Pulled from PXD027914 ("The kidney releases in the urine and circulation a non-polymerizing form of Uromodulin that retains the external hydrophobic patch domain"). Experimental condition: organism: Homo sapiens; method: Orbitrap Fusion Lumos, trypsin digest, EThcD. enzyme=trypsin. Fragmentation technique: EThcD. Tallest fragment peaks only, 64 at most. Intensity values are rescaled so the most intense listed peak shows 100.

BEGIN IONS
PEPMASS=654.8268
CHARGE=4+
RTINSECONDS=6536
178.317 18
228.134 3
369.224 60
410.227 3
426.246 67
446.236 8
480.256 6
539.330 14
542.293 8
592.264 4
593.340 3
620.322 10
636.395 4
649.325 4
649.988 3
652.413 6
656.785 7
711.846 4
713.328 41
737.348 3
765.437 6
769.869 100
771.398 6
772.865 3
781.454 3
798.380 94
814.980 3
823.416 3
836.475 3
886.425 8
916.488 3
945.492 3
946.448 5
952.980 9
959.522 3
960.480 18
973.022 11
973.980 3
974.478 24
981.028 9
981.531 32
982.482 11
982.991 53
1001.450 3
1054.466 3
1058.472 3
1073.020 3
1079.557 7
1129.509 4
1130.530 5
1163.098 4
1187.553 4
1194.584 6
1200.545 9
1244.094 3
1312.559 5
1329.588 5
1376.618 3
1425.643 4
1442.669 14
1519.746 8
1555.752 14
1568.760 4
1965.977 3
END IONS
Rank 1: DC[+57.0215]YLC[+57.0215]HFLLHTDRPISVDNLK - fairly confident
Modified residues: carbamidomethylation on C2 and carbamidomethylation on C5 | Formula: C115H178N32O34S2 | Monoisotopic mass: 2615.2625 Da | Precursor mass error: +6.0 ppm | Intensity explained: 3% | Bond coverage: 6 of 20 | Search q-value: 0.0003 | Neutral mass: 2615.278 Da | Order not fixed by the main ion series: D1-C2, Y3-H10, T11-V17
Fragment annotation:
* 1073.020 = c17^2
* 1130.530 = c18^2
* 1163.098 = z19^2
* 1187.553 = c19^2
* 1244.094 = c20^2
* 1376.618 = c10
Probable second peptide in the scan: NLSNLPDDDGAAELLGPPR [z=3] - b2 228.134, y3 369.224, y4 426.246, y5 539.330, b5 542.293, y6 652.413, y7 781.454, b13 1312.559, b14 1425.643